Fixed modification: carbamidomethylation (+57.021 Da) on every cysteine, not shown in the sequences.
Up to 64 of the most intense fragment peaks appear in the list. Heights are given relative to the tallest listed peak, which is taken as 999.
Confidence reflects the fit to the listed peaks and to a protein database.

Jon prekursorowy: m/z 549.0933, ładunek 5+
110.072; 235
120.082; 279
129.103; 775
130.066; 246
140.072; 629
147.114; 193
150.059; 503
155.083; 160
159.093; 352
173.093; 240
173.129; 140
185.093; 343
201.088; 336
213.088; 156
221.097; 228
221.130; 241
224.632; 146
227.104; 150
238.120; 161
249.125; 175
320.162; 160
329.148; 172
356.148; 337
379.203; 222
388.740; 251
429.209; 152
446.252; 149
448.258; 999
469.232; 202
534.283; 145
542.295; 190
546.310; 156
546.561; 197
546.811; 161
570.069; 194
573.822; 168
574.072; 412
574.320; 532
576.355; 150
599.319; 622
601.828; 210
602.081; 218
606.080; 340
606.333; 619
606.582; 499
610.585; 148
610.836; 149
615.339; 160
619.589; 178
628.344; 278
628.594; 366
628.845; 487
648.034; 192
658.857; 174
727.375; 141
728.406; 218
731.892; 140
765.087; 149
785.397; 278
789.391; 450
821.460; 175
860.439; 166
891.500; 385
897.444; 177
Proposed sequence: ETAEQLEKVLHFSHTVDSLKPGFK selected as M+1 - 85%; else ETAEQ(+0.98)LEKVLHFSHTVDSLKPGFK - 5%
Deamidation and a 13C precursor both add about 1 Da.
Mods: none | Formula: C124H194N32O38 | Share of listed intensity explained: 28% | Bonds covered: 7 of 23 | Observed mass: 2740.430 Da (M+1 peak) | Order not shown by the fragments: E1-H11, F12-H14, T15-V16, S18-L19, P21-F23
Ions assigned for the first candidate: 448.26 = y4, 129.10 = y1-H2O, 606.33 = y11-NH3²⁺, 891.50 = y8, 120.08 = imm. F, 388.74 = y7²⁺, 110.07 = imm. H, 147.11 = y1, 329.15 = int(AEQ), 546.81 = y10²⁺+i, 546.31 = y10²⁺, 213.09 = b2-H2O, 576.36 = y5, 446.25 = y8²⁺, 224.63 = y4²⁺, 731.89 = y13²⁺

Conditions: The material is from Homo sapiens. These are HCD spectra.